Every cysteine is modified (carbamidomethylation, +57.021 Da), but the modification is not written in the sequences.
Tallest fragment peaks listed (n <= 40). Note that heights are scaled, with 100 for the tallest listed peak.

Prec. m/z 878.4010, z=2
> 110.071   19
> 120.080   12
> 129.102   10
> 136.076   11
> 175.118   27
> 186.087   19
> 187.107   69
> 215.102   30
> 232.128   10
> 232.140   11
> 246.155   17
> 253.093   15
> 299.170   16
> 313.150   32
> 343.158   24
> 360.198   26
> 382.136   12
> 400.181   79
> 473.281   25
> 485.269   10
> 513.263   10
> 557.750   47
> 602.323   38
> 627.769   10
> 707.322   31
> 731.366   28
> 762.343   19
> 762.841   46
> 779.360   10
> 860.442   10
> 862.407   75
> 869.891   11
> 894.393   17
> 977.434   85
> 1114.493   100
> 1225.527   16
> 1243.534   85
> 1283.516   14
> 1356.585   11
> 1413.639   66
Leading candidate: DVQGLEHDMEEINAR
Assignment confidence: 99%
PTMs: none
Error: -1.1 ppm
Intensity explained: 90%
Protein match: Microtubule-actin cross-linking factor 1, isoforms 6/7 (MACF1, O94854)
Location: 1437-1451
Species: Homo sapiens
Annotation: 110.071 H immonium, 175.118 y(1), 186.087 int. QG, 187.107 a(2), 215.102 b(2), 246.155 y(2), 253.093 int. HD, 299.170 int. QGL, 343.158 b(3), 360.198 y(3), 382.136 int. EHD, 400.181 b(4), 473.281 y(4), 485.269 a(5), 513.263 b(5), 557.750 y(9)++, 602.323 y(5), 707.322 y(12)++, 731.366 y(6), 762.343 b(7)-NH3, 762.841 y(13)-NH3++, 779.360 b(7), 862.407 y(7), 869.891 precursor-NH3++, 894.393 b(8), 977.434 y(8), 1114.493 y(9), 1225.527 y(10)-H2O, 1243.534 y(10), 1283.516 b(11), 1413.639 y(12)

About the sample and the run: Sample origin: Homo sapiens. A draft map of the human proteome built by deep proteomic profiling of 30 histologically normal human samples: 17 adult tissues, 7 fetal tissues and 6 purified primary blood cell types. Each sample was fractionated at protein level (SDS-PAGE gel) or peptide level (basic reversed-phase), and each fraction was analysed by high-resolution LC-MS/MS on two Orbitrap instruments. Sample conditions: clinical group: histologically normal; time: adult; material: B cells; extract: basic reversed-phase peptide fractionation; method: basic reversed-phase fractionation, LTQ Orbitrap Elite; fraction: 17. The experiment used HCD for fragmentation.